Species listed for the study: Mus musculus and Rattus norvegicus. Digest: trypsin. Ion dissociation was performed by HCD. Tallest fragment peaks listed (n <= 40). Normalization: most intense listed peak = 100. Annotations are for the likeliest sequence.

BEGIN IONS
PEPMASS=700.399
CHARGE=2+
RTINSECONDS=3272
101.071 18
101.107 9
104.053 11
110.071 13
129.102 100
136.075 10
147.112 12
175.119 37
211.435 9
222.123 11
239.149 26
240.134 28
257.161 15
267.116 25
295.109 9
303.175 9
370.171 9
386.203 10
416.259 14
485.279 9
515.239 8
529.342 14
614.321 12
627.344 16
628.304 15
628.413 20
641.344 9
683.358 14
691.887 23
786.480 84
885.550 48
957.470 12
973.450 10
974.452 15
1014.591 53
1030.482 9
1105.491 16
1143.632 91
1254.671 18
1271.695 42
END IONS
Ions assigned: no ion series assigned
First choice: none found
Precursor neutral mass: 1398.783 Da